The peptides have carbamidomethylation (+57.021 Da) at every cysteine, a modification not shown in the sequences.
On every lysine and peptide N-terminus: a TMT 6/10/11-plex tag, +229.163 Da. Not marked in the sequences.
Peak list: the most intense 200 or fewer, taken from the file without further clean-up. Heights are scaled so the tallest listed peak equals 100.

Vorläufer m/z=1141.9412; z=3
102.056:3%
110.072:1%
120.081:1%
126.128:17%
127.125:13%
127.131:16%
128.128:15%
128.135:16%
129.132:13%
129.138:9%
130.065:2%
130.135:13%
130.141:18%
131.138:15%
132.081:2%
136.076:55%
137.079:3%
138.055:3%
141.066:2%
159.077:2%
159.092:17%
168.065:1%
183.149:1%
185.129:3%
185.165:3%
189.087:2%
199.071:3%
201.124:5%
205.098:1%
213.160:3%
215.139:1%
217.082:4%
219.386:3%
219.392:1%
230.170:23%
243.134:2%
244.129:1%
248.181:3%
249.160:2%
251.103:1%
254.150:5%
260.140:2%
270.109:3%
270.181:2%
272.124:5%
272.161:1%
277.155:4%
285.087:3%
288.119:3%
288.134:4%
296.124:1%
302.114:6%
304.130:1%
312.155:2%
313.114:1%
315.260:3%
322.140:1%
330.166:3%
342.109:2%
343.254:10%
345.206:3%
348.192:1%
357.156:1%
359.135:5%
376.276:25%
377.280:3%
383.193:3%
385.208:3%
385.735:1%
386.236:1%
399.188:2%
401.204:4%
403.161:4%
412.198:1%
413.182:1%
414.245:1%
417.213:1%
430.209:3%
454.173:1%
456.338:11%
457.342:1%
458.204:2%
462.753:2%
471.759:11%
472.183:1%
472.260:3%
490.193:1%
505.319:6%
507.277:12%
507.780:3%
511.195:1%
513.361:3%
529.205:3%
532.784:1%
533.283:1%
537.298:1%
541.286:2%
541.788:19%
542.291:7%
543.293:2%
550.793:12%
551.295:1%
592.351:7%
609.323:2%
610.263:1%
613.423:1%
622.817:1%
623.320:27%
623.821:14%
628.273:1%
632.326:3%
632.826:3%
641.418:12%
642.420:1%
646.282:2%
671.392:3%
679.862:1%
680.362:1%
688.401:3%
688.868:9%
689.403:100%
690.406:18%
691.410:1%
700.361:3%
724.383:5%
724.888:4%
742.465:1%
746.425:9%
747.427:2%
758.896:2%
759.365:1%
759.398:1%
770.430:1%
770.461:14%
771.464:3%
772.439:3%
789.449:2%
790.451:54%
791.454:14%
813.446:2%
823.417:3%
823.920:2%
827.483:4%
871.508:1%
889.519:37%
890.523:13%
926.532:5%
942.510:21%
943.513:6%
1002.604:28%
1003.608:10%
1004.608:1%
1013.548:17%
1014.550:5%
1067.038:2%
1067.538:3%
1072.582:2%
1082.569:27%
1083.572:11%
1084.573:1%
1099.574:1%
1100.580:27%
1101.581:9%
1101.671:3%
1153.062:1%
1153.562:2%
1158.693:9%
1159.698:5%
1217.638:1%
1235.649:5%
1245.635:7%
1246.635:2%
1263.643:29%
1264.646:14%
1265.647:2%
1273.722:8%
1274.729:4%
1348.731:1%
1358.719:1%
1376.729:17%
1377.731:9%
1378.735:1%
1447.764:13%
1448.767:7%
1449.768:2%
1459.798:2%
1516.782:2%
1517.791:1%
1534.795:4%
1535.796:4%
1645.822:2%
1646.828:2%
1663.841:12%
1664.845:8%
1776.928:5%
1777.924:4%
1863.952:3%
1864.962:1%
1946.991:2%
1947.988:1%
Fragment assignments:
m/z 102.056: immonium E
m/z 126.128: reporter
m/z 127.125: reporter
m/z 127.131: reporter
m/z 128.128: reporter
m/z 128.135: reporter
m/z 129.132: reporter
m/z 129.138: reporter
m/z 130.135: reporter
m/z 130.141: reporter
m/z 131.138: reporter
m/z 136.076: immonium Y
m/z 137.079: immonium Y 13C
m/z 141.066: int AS-18
m/z 159.077: int AS
m/z 159.092: immonium W
m/z 185.129: int LA
m/z 185.165: int VI-28
m/z 189.087: int ST
m/z 199.071: int SE-18
m/z 201.124: int IS
m/z 213.160: int VI
m/z 215.139: int EI-28
m/z 217.082: int SE
m/z 230.170: cleaved tag
m/z 243.134: int EI
m/z 249.160: int YL-28
m/z 251.103: int SY
m/z 254.150: int LAS-18
m/z 260.140: int TW-28
m/z 270.109: int ASE-18
m/z 270.181: int GVI
m/z 272.124: int DGV
m/z 272.161: int LAS
m/z 277.155: int YL
m/z 288.119: int ASE
m/z 288.134: int TW
m/z 302.114: int WD
m/z 304.130: int ASY-18
m/z 312.155: int SEI-18
m/z 315.260: a1
m/z 322.140: int ASY
m/z 330.166: int SEI
m/z 343.254: b1
m/z 345.206: y4^2
m/z 348.192: int YLA
m/z 359.135: int WDG
m/z 376.276: y1
m/z 377.280: y1 13C
m/z 385.208: int DGVI
m/z 401.204: int LASE
m/z 403.161: int TWD
m/z 456.338: b2
m/z 457.342: b2 13C
m/z 458.204: int WDGV
m/z 490.193: int STWD
m/z 505.319: y2
m/z 513.361: b3
m/z 592.351: y3
m/z 613.423: a4
m/z 641.418: b4
m/z 642.420: b4 13C
m/z 671.392: y4-18
m/z 689.403: y4
m/z 690.406: y4 13C
m/z 691.410: y4 13C2
m/z 742.465: a5
m/z 770.461: b5
m/z 771.464: b5 13C
m/z 772.439: y5-18
m/z 790.451: y5
m/z 791.454: y5 13C
m/z 827.483: b6
m/z 871.508: y6-18
m/z 889.519: y6
m/z 890.523: y6 13C
m/z 942.510: b7
m/z 943.513: b7 13C
m/z 1002.604: y7
m/z 1003.608: y7 13C
m/z 1004.608: y7 13C2
m/z 1013.548: b8
m/z 1014.550: b8 13C
m/z 1072.582: a9
m/z 1082.569: b9-18
m/z 1083.572: b9-18 13C
m/z 1084.573: b9-18 13C2
m/z 1100.580: b9
m/z 1101.581: b9 13C
m/z 1101.671: y8
m/z 1158.693: y9
m/z 1159.698: y9 13C
m/z 1235.649: a10
m/z 1245.635: b10-18
m/z 1246.635: b10-18 13C
m/z 1263.643: b10
m/z 1264.646: b10 13C
m/z 1265.647: b10 13C2
m/z 1273.722: y10
m/z 1274.729: y10 13C
m/z 1348.731: a11
m/z 1358.719: b11-18
m/z 1376.729: b11
m/z 1377.731: b11 13C
m/z 1378.735: b11 13C2
m/z 1447.764: b12
m/z 1448.767: b12 13C
m/z 1449.768: b12 13C2
m/z 1459.798: y11
m/z 1516.782: b13-18
m/z 1517.791: b13-18 13C
m/z 1534.795: b13
m/z 1535.796: b13 13C
m/z 1645.822: b14-18
m/z 1646.828: b14-18 13C
m/z 1663.841: b14
m/z 1664.845: b14 13C
m/z 1776.928: b15
m/z 1777.924: b15 13C
m/z 1863.952: b16
m/z 1864.962: b16 13C
m/z 1946.991: b17-18
m/z 1947.988: b17-18 13C
Proposed sequence: ILGQEGDASYLASEISTWDGVIVTPSEK, probability 0.99
PTMs: only the fixed ones
Theoretical neutral mass: 3422.7863 Da
Mass error: +4.5 ppm
Explained intensity: 81%
Bond coverage: 27 of 27
From protein: Interleukin enhancer-binding factor 2 (ILF2, Q12905)
Organism: Homo sapiens

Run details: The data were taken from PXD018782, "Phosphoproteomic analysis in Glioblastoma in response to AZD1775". Material from Homo sapiens was analysed. Protease used: trypsin. The spectra were recorded with HCD fragmentation.